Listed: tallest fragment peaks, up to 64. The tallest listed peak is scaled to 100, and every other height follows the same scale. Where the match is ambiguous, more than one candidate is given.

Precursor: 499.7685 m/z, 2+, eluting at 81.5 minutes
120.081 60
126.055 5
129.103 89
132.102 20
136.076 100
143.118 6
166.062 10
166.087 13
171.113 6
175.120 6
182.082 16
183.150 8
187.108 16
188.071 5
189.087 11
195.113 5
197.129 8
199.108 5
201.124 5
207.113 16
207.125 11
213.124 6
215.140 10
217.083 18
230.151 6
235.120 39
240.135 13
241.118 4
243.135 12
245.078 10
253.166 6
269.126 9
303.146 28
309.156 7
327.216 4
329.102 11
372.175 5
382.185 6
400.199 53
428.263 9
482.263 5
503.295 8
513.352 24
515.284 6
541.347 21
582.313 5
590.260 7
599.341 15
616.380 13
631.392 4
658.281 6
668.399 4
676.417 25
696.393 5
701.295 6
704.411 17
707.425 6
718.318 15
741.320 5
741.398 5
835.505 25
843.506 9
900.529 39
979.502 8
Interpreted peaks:
166.09  y1 +F
303.15  y2 +H
400.20  y3 +P
741.40  y6 +LEV
599.34  b5
696.39  b6 +P
382.19  y3-H2O
240.14  b2-H2O
241.12  b2-NH3
482.26  b4-H2O
582.31  b5-NH3
230.15  a2
668.40  a6
372.18  ELE internal
120.08  imm F
Best hit: KELEVPHF (0.99)
Calculated monoisotopic mass: 997.5233 Da
Precursor error: -0.8 ppm
Intensity explained: 24%
Bonds covered: 4 of 7
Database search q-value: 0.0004
From protein: Programmed cell death protein 4 (PDCD4, Q53EL6)

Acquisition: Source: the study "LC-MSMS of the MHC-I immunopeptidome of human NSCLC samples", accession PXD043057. Source species: Homo sapiens. The sample: material: lung tumor tissue; clinical group: non-small cell lung carcinoma; extract: MHC class I immunoprecipitation (W6/32), eluted peptides. Measurement was carried out with no protease digestion. The measurements were made on orbitrap.